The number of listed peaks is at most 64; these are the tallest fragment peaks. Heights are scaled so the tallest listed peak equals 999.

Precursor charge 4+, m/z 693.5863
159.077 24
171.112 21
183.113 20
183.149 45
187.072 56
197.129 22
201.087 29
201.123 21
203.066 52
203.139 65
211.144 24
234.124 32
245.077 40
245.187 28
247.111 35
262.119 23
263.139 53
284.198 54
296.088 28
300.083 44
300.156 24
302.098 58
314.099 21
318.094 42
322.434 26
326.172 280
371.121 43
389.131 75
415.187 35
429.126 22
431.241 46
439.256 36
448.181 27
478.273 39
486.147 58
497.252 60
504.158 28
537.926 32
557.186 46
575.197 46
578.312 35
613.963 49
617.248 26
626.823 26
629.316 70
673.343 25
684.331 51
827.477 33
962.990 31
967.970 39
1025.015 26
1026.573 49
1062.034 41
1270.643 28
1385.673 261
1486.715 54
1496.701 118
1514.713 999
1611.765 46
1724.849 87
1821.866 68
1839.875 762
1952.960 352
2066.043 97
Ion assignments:
- internal GE-CO, 159.077
- internal LG, 171.112
- b2-NH3, 183.113
- internal PL-CO, 183.149
- internal GE, 187.072
- internal AE, 201.087
- internal DS, 203.066
- y2, 203.139
- internal PL, 211.144
- internal ED, 245.077
- internal LLG, 284.198
- internal DSD-H2O, 300.083
- y3-H2O, 300.156
- internal GED, 302.098
- internal DSD, 318.094
- internal PLD, 326.172
- internal GEDS, 389.131
- internal PLDL, 439.256
- b8++, 478.273
- b14+++, 537.926
- b10++, 578.312
- b16+++, 613.963
- b11-H2O++, 626.823
- b12-H2O++, 684.331
- b7, 827.477
- b17-H2O++, 967.970
- b18-NH3++, 1025.015
- b9, 1026.573
- b19++, 1062.034
- b11, 1270.643
- b12, 1385.673
- a13, 1486.715
- b13-H2O, 1496.701
- b13, 1514.713
- b14, 1611.765
- b15, 1724.849
- b16-H2O, 1821.866
- b16, 1839.875
- b17, 1952.960
- b18, 2066.043
Top hit: AKRKDVEQAEDDEPLDLLGEDSDAL
ID confidence: 0.99
Mods: none
Elemental formula: C115H187N31O48
Calculated mass: 2770.3145 Da
Intensity explained: 83%
Bond coverage: 14 of 24
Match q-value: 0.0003
Species: Caenorhabditis elegans
Precursor neutral mass: 2770.316 Da

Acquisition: Source organism: Caenorhabditis elegans. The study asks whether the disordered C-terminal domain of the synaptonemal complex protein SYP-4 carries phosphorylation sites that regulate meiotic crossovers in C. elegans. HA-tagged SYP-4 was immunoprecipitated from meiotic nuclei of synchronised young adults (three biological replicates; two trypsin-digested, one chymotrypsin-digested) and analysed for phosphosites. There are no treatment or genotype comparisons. Sample conditions: strain: syp-4::ha(ie29); gfp::cosa-1(meIs8); genotype: HA-tagged SYP-4, GFP-tagged COSA-1; material: meiotic nuclei from germline; time: young adult (48 hours after L1); medium: peptone-enriched nematode growth medium with E. coli OP50; treatment: bait: anti-HA antibody (SYP-4::HA); extract: anti-HA immunoprecipitation, in-gel digestion. Protease for the digest: chymotrypsin.